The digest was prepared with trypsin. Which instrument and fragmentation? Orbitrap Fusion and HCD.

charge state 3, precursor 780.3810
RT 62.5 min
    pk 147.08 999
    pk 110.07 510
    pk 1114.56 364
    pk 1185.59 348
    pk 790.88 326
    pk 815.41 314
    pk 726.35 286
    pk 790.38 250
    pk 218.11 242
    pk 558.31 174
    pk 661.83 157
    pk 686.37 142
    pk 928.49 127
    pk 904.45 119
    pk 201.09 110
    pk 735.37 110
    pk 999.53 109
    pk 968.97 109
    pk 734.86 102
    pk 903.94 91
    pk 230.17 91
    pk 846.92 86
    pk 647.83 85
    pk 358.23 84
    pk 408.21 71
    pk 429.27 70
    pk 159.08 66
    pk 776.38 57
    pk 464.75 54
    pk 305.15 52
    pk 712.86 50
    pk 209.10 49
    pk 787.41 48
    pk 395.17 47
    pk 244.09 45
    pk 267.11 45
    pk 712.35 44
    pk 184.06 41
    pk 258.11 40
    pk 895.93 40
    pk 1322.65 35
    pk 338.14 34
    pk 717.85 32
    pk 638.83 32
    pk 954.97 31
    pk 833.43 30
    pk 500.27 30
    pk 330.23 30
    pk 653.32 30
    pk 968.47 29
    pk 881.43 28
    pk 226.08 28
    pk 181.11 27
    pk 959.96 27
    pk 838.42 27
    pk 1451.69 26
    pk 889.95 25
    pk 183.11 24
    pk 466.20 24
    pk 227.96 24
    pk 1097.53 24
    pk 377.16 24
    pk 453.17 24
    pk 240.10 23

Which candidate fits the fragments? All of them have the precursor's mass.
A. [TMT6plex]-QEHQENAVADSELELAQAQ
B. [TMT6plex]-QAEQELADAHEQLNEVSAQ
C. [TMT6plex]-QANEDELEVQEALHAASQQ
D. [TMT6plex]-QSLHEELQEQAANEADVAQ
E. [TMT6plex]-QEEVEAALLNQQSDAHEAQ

[TMT6plex]-QAEQELADAHEQLNEVSAQ, candidate B. Matched b and y ions per candidate: 4 for A, 20 for B, 4 for C, 3 for D and 3 for E.

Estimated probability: 0.99
Peaks accounted for: 147.08 -> y1, 218.11 -> y2, 305.15 -> y3, 358.23 -> b1, 429.27 -> b2, 558.31 -> b3, 686.37 -> b4, 815.41 -> b5, 928.49 -> b6, 999.53 -> b7, 1114.56 -> b8, 1185.59 -> b9, 1322.65 -> b10, 661.83 -> b10++, 1451.69 -> b11, 726.35 -> b11++, 790.38 -> b12++, 846.92 -> b13++, 903.94 -> b14++, 968.47 -> b15++, 201.09 -> y2-NH3, 1097.53 -> b8-NH3, 653.32 -> b10-NH3++, 838.42 -> b13-NH3++, 959.96 -> b15-NH3++, 330.23 -> a1, 787.41 -> a5, 159.08 -> internal SA, 181.11 -> internal AH-CO, 209.10 -> internal AH, 226.08 -> internal NE-H2O, 240.10 -> internal EQ-H2O, 244.09 -> internal NE, 258.11 -> internal EQ, 267.11 -> internal HE, 338.14 -> internal AHE, 377.16 -> internal HEQ-H2O, 395.17 -> internal HEQ, 453.17 -> internal DAHE, 466.20 -> internal AHEQ, 110.07 -> imm. H, 230.17 -> tag ion, 790.88 -> b12++ iso1, 904.45 -> b14++ iso1